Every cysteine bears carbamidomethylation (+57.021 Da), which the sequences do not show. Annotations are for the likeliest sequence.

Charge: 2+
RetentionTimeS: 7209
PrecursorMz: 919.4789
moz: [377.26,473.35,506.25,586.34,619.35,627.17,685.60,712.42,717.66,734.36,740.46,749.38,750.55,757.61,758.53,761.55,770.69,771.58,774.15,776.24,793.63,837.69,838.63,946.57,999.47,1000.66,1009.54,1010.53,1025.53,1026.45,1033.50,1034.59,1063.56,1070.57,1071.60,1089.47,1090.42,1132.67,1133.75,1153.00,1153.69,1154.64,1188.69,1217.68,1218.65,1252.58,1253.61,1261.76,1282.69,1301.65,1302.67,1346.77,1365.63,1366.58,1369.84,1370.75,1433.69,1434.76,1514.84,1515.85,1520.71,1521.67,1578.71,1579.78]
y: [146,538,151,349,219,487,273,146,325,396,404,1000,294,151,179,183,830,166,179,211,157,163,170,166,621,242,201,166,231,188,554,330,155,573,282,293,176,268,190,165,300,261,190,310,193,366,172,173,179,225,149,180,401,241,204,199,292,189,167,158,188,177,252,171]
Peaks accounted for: y5 at 473.35; y6 at 586.34; y7 at 749.38; y9 at 999.47; y10 at 1070.57; y11 at 1217.68; y12 at 1346.77; y13 at 1433.69; y13^2 at 717.66; y14^2 at 774.15; b10 at 1089.47; b11 at 1252.58; b12 at 1365.63; b14^2 at 740.46; b15 at 1578.71; a4 at 377.26; y7+i at 750.55; y9+i at 1000.66; y10+i at 1071.60; b10+i at 1090.42; y11+i at 1218.65; b11+i at 1253.61; b12+i at 1366.58; y13+i at 1434.76; b15+i at 1579.78
Candidates, best first:
- YAGLSEM(+15.99)ALHYIGGVLK | secure
Mods: oxidation on M7; Calculated mass: 1836.9444 Da; Intensity explained: 47%; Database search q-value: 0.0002; Taxon: Bdellovibrio bacteriovorus

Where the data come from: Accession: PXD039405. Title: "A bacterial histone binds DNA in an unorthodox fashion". Conditions of this sample: organism: Bdellovibrio bacteriovorus; material: cells; extract: sucrose gradient top fraction (soluble cytosolic proteins); method: LTQ Orbitrap Velos, CID, 120 min stepped gradient. Cleaved with trypsin. Peptide fragmentation: CID. Fragment tolerance: 0.5 m/z.